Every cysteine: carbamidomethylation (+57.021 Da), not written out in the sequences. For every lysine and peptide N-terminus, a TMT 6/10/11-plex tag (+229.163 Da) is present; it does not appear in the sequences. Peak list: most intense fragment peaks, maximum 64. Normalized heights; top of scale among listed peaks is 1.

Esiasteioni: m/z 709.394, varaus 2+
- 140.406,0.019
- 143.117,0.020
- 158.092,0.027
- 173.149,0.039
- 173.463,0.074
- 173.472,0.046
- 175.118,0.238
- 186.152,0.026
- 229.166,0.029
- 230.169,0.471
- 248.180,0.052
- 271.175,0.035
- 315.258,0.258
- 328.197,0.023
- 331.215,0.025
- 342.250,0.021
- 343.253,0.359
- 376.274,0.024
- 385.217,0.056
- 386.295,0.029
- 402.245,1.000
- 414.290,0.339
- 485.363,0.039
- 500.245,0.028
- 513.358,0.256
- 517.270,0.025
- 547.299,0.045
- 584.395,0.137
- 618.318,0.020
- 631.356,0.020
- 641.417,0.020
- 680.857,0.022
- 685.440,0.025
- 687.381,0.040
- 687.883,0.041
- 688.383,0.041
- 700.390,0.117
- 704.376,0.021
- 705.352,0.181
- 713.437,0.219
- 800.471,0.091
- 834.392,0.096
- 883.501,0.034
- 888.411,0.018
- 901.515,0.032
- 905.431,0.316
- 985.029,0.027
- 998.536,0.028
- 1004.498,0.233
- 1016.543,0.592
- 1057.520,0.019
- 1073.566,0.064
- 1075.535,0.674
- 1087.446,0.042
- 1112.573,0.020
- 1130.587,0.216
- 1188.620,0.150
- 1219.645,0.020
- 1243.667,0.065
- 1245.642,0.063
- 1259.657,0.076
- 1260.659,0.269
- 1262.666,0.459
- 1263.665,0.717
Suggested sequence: IAVAESTDGGIR (very strong)
Modifications: only the fixed ones | Share of listed intensity explained: 72% | Cleavages seen: 11 of 11 | Source protein: AB hydrolase-1 domain-containing protein (CTHT_0007740, G0RYS6) | Position in protein: 413-424 | Organism: Chaetomium thermophilum | Precursor neutral mass: 1416.773 Da | Order not fixed by the main ion series: none
Annotated peaks:
- 402.25: y4
- 1075.54: y11
- 1016.54: b8
- 230.17: intact tag
- 343.25: b1
- 414.29: b2
- 905.43: y9
- 315.26: a1
- 513.36: b3
- 175.12: y1
- 1004.50: y10
- 713.44: b5
- 1130.59: b10
- 705.35: y7
- 584.40: b4
- 700.39: precursor-18^2+
- 834.39: y8
- 800.47: b6
- 1243.67: b11
- 1073.57: b9
- 385.22: y4-17
- 485.36: a3
- 271.18: y2-17
- 883.50: b7-18
- 901.52: b7
- 386.30: a2
- 998.54: b8-18
- 500.25: y5-17
- 158.09: y1-17
- 685.44: a5
- 517.27: y5
- 328.20: y3-17
- 618.32: y6
- 1112.57: b10-18
- 1057.52: y11-18
- 888.41: y9-17

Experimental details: The sample material stems from Thermochaetoides thermophila. Experimental condition: strain: CGMCC 3.17990; material: mycelium; medium: CCM medium; time: 3 days growth; temperature: 30, 50 and 55 °C mixed in one TMT set; fraction: 11. The protease used was trypsin. The mass spectrometer used was Q Exactive Plus, with HCD as the fragmentation method.